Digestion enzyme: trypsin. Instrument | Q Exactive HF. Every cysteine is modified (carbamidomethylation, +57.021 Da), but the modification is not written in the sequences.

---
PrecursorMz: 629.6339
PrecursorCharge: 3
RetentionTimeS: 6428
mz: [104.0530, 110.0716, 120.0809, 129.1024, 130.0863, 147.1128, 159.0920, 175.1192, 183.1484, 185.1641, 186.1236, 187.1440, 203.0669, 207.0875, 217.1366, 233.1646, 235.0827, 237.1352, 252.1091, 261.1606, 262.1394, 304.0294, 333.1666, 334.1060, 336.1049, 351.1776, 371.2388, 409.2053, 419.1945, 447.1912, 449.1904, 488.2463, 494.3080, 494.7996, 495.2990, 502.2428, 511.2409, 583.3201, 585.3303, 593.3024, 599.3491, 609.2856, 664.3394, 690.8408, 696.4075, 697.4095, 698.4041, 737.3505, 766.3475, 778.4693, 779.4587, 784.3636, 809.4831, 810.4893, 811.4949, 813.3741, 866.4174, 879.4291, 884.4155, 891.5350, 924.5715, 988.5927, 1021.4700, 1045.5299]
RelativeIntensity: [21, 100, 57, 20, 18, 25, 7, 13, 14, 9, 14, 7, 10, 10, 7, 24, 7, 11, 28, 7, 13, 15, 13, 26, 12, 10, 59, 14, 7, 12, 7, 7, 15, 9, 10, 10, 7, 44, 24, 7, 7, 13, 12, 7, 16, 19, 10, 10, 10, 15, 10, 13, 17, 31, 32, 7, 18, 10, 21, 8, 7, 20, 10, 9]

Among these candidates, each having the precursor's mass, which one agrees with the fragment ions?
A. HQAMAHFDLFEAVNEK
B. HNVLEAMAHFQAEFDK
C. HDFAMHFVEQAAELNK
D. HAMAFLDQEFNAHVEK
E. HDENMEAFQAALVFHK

HNVLEAMAHFQAEFDK, option B. A count of matched b and y ions gives 1 for A, 15 for B, 2 for C, 2 for D and 1 for E.

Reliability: 99%
Labelled peaks: 147.1128 -> y(1), 262.1394 -> y(2), 409.2053 -> y(3), 609.2856 -> y(5), 737.3505 -> y(6), 884.4155 -> y(7), 1021.4700 -> y(8), 511.2409 -> y(8)(2+), 252.1091 -> b(2), 351.1776 -> b(3), 593.3024 -> b(5), 664.3394 -> b(6), 866.4174 -> b(8), 502.2428 -> b(9)(2+), 813.3741 -> b(14)(2+), 129.1024 -> y(1)-H2O, 130.0863 -> y(1)-NH3, 235.0827 -> b(2)-NH3, 333.1666 -> b(3)-H2O, 104.0530 -> imm. M, 110.0716 -> imm. H, 120.0809 -> imm. F
Probable co-eluting peptide: SDMILIPDPVR [z=2] - 175.1192 -> y(1), 203.0669 -> b(2), 334.1060 -> b(3), 371.2388 -> y(3), 447.1912 -> b(4), 583.3201 -> y(5), 696.4075 -> y(6), 809.4831 -> y(7)